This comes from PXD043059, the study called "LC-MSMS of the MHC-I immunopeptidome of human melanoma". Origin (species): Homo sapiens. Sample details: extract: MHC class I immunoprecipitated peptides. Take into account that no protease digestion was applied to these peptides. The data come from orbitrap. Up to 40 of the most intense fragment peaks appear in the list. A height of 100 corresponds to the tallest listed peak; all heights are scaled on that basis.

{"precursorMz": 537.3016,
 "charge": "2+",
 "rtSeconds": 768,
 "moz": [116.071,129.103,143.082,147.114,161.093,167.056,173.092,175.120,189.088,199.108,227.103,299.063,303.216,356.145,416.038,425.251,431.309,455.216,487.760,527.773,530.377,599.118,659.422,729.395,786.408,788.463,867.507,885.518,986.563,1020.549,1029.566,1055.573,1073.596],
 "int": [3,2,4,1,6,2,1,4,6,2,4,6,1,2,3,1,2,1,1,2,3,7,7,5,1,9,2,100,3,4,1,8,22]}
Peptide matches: {"STPEEVKKR": "very high, 99%"}
Mods: none
Formula: C45H80N14O16
Explained intensity: 77%
Protein match: Cofilin-1 (CFL1, P23528)
Protein positions: 24-32
Organism: Homo sapiens
Stretches of unproven order: none
Fragment matches: 161.093 [a_2], 175.120 [y_1], 189.088 [b_2], 199.108 [TP internal], 227.103 [PE internal], 303.216 [y_2], 356.145 [PEE internal], 431.309 [y_3], 455.216 [PEEV internal], 530.377 [y_4], 659.422 [y_5], 788.463 [y_6], 867.507 [y_7-H2O], 885.518 [y_7], 986.563 [y_8], 1073.596 [parent]